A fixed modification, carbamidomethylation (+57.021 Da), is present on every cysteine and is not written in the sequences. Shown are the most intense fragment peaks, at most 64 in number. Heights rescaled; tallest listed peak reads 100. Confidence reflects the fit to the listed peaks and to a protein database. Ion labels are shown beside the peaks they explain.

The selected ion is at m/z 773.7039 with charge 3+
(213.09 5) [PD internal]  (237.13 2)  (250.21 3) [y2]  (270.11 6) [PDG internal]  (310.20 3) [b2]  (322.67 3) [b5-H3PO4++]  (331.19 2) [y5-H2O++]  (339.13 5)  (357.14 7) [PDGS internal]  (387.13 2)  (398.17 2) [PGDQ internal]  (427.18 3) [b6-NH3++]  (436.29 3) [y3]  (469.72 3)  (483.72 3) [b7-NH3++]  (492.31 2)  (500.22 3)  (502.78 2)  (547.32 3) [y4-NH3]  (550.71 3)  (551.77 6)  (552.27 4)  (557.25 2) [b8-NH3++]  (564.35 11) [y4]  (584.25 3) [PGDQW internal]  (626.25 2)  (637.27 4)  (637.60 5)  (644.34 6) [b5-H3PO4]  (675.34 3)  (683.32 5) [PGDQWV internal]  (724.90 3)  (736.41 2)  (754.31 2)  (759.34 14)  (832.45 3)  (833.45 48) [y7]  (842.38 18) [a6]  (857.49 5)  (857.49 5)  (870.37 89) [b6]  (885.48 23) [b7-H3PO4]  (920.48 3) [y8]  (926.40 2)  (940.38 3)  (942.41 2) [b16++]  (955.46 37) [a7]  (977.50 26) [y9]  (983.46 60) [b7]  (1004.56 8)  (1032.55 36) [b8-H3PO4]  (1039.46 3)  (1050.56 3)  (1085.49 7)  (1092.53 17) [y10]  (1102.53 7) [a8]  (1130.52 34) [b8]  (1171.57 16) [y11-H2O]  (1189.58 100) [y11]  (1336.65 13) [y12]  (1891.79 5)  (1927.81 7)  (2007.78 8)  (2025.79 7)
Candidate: FR[+6.0201]HS[+79.9663]QQLFPDGSPGDQWVK[+4.0251] (confidence 0.99)
Mass error: +0.9 ppm
Intensity explained: 81%
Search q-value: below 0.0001
Order not fixed by the main ion series: F1-R2, H3-Q6, P13-D15, V18-K19

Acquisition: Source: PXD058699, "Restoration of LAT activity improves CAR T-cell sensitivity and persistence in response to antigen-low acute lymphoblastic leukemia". This sample is of Homo sapiens origin. The protein sample was treated with trypsin for digestion. Instrument = Q Exactive HF-X. These are deconvoluted peaks, so an ion of higher charge, the precursor included, can appear at its 1+ m/z.